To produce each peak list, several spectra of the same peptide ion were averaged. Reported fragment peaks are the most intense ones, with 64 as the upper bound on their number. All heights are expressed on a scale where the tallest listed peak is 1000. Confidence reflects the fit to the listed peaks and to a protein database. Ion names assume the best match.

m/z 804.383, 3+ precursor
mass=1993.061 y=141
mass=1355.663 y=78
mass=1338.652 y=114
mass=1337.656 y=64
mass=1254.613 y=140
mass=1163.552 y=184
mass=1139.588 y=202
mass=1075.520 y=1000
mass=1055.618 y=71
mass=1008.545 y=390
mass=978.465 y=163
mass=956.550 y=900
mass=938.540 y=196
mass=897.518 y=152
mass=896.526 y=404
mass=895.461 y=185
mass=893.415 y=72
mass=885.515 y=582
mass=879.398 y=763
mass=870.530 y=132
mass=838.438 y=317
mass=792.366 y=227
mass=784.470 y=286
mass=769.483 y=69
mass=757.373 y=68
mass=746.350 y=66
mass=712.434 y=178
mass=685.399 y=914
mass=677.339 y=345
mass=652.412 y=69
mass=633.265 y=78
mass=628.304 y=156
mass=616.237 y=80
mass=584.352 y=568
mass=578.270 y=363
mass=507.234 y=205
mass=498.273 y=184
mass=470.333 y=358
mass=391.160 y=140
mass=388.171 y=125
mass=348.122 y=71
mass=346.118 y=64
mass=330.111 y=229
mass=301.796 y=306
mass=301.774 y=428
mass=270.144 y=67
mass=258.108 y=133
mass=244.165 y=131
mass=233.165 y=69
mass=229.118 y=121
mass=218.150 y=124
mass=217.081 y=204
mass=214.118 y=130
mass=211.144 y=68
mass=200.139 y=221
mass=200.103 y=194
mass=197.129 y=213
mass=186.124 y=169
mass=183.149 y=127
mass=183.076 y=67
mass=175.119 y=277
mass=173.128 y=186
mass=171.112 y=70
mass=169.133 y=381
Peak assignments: 175.119 (y(1) +R), 507.234 (y(4) +AC(cam)T), 578.270 (y(5) +A), 677.339 (y(6) +V), 792.366 (y(7) +D), 879.398 (y(8) +S), 978.465 (y(9) +V), 1075.520 (y(10) +P), 633.265 (b(6)), 746.350 (b(7) +L), 893.415 (b(8) +F), 388.171 (y(7)-NH3++), 270.144 (b(3)-H2O), 616.237 (b(6)-NH3), 346.118 (int. C(cam)NA), 391.160 (int. FAGD)
Top hit: SSLC(cam)NALFAGDISPVSDVAAC(cam)TR (confidence 0.99)
Mods: carbamidomethylation on C4 and carbamidomethylation on C21; Monoisotopic mass: 2410.1257 Da; Intensity explained: 27%; Backbone bonds with an ion: 11 of 22; Protein match: Uncharacterized protein YkfA (ykfA, P75678); Protein positions: 50-72; Stretches of unproven order: S1-A6, A9-S13, A20-T22

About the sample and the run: The origin of the sample is Escherichia coli. The peptide ions were fragmented by HCD.